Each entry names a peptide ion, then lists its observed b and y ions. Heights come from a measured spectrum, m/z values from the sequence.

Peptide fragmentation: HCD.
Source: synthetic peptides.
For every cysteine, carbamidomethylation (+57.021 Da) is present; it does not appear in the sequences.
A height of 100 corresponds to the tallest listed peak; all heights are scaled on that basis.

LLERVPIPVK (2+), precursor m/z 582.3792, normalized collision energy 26
147.113 29 y1
227.175 4 b2
246.181 2 y2
343.234 68 y3
354.724 5 b6(2+)
404.774 4 y7(2+)
411.266 7 b7(2+)
459.792 23 b8(2+)
469.295 2 y8(2+)
509.326 5 b9(2+)
512.319 1 b4
525.837 2 y9(2+)
553.371 4 y5
611.388 6 b5
708.440 2 b6
821.524 100 b7
937.583 6 y8
1017.646 37 b9
1050.667 2 y9

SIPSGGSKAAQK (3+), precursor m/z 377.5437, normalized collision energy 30
147.113 64 y1
201.123 42 b2
275.171 9 y2
346.208 12 y3
373.711 17 y8(2+)
417.227 68 y9(2+)
465.754 100 y10(2+)
522.296 5 y11(2+)
545.341 4 y5
632.373 4 y6
689.394 11 y7
746.416 45 y8
785.415 3 b9
833.448 91 y9

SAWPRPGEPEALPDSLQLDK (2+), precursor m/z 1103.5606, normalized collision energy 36
147.113 25 y1
159.076 4 b2
262.140 48 y2
345.156 2 b3
375.224 33 y3
503.282 25 y4
589.783 11 b11(2+)
598.310 17 b5
616.366 7 y5
646.325 5 b12(2+)
703.398 27 y6
752.365 3 b14(2+)
818.425 3 y7
881.426 51 b8
915.478 37 y8
931.486 4 y17(2+)
1099.599 4 y10
1107.522 28 b10
1178.559 41 b11
1291.643 100 b12
1325.695 5 y12
1503.723 40 b14
1590.755 10 b15
1703.839 8 b16

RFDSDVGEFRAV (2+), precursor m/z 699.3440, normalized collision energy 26
189.123 6 y2
419.204 62 b3
492.293 76 y4
605.286 38 b10(2+)
621.263 100 b5
640.805 11 b11(2+)
678.357 10 y6
720.331 10 b6
777.425 92 y7
906.395 76 b8
979.484 56 y9
1053.464 9 b9
1094.511 9 y10
1241.580 12 y11

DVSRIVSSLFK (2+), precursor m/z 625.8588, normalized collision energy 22
147.113 34 y1
294.181 37 y2
407.265 6 y3
494.297 7 y4
518.811 8 y9(2+)
568.345 100 y10(2+)
581.329 15 y5
670.388 12 b6
680.398 4 y6
793.482 5 y7
844.452 5 b8
957.536 48 b9
1104.605 50 b10

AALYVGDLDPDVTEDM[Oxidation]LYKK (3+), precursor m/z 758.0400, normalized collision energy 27
143.081 9 b2
147.113 12 y1
256.166 57 b3
419.229 24 b4
518.297 8 b5
629.305 8 y10(2+)
677.832 56 y11(2+)
735.345 18 y12(2+)
791.887 17 y13(2+)
849.401 14 y14(2+)
877.911 100 y15(2+)
927.445 62 y16(2+)
942.460 8 y7
1008.977 30 y17(2+)
1043.508 16 y8
1354.656 38 y11
1469.683 8 y12

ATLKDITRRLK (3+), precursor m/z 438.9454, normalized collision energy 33
147.113 2 y1
173.092 12 b2
260.197 1 y2
393.769 39 y6(2+)
416.298 1 y3
451.283 60 y7(2+)
515.330 92 y8(2+)
528.320 2 b9(2+)
529.298 4 b5
571.872 100 y9(2+)
584.862 1 b10(2+)
622.396 41 y10(2+)
901.558 1 y7

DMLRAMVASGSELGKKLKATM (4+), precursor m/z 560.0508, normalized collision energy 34
150.058 6 y1
247.075 6 b2
251.106 10 y2
258.634 2 b4(2+)
294.152 6 b5(2+)
322.143 1 y3
359.672 8 b6(2+)
409.207 6 b7(2+)
421.576 1 y12(3+)
438.770 2 y8(2+)
444.725 2 b8(2+)
450.238 6 y4
450.587 8 y13(3+)
474.266 4 y14(3+)
488.241 1 b9(2+)
495.312 6 y9(2+)
516.260 5 b4
516.262 5 b15(3+)
559.834 6 y10(2+)
563.322 3 y5
587.297 23 b5
603.350 12 y11(2+)
626.682 6 y18(3+)
631.860 48 y12(2+)
664.376 49 y19(3+)
675.376 100 y13(2+)
691.417 4 y6
708.056 2 y20(3+)
710.895 87 y14(2+)
718.337 69 b6
760.429 14 y15(2+)
817.406 37 b7
861.468 1 y17(2+)
876.534 10 y8
888.443 12 b8
989.618 4 y9
1118.660 1 y10

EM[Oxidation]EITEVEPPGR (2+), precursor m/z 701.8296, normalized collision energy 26
277.085 13 b2
329.193 6 y3
406.128 13 b3
426.246 100 y4
519.212 10 b4
555.289 34 y5
637.308 2 y11(2+)
654.357 25 y6
783.400 29 y7
848.371 7 b7
884.447 68 y8
977.413 3 b8
997.531 13 y9
1126.574 13 y10

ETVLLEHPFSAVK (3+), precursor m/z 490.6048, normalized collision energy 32
147.113 41 y1
231.098 12 b2
246.181 10 y2
317.218 5 y3
324.689 13 y6(2+)
330.166 3 b3
393.219 82 y7(2+)
404.250 10 y4
443.250 1 b4
457.740 28 y8(2+)
514.282 89 y9(2+)
551.319 9 y5
556.334 1 b5
570.824 71 y10(2+)
620.358 13 y11(2+)
648.372 100 y6
670.882 2 y12(2+)
785.430 18 y7
914.473 14 y8
1027.557 7 y9
1140.641 1 y10

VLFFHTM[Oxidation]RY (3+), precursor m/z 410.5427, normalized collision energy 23
182.081 1 y1
213.160 10 b2
293.636 1 y4(2+)
322.681 1 b5(2+)
338.182 1 y2
360.228 1 b3
362.166 19 y5(2+)
435.700 14 y6(2+)
485.218 1 y3
509.234 100 y7(2+)
524.773 1 b8(2+)
565.776 67 y8(2+)
586.265 8 y4
723.324 7 y5
870.393 3 y6
1017.461 1 y7